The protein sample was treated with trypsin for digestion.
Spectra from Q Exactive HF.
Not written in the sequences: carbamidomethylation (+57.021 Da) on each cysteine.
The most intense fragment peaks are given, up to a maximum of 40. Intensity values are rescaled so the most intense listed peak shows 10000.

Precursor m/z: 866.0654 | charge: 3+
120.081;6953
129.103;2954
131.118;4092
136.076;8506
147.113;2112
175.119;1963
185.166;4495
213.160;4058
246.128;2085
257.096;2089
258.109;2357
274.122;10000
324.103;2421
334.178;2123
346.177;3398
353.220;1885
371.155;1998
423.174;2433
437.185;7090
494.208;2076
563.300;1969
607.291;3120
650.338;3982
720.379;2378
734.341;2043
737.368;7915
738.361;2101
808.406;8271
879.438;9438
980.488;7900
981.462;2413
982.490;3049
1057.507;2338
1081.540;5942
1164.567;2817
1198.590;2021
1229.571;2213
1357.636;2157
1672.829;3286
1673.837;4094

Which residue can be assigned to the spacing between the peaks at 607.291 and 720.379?
The observed gap, 113.088, agrees with the residue mass of leucine or isoleucine (L/I), 113.084.

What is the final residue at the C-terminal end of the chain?
K, that is, lysine.

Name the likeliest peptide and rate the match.
LCYVALDFEQEM(+15.99)TTAASSSSLEK
Confidence: 99%

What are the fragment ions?
120.081	immonium F
129.103	y1-H2O
136.076	immonium Y
147.113	y1
246.128	a2
258.109	internal EQ
274.122	b2
324.103	internal CY
334.178	internal YVA
437.185	b3
494.208	internal CYVA
563.300	y5
607.291	b5
650.338	y6
720.379	b6
734.341	y14-H2O++
737.368	y7
808.406	y8
879.438	y9
980.488	y10
1081.540	y11